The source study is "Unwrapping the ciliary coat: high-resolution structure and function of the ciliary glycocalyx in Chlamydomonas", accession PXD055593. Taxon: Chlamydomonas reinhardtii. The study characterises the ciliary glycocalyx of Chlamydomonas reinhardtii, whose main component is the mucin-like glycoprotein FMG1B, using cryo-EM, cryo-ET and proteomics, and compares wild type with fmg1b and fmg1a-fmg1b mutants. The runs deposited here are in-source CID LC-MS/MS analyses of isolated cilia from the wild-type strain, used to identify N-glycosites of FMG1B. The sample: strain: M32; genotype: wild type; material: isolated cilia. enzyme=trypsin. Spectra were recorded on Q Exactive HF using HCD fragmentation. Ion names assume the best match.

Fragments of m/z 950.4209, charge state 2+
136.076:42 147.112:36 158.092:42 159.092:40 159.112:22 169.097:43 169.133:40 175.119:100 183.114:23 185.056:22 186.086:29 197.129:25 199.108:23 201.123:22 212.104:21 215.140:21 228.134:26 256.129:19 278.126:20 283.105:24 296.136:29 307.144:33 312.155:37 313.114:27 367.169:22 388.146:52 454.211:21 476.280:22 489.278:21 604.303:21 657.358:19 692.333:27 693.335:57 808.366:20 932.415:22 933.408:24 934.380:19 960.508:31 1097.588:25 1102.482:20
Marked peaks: 147.112 y(1), 307.144 y(2), 454.211 y(3), 934.380 y(7), 388.146 b(4), 185.056 b(2)-H2O, 313.114 b(3)-H2O
Candidate: DSQGVPVDPASMFDFC[Carbamidomethyl]K [90%]
Molecular formula: C82H122N20O28S2 | Theoretical neutral mass: 1898.8179 Da | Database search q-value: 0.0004 | Species: Chlamydomonas reinhardtii | Measured neutral mass: 1898.827 Da | Residues whose order the peaks leave open: D1-G4, V5-A10, S11-D14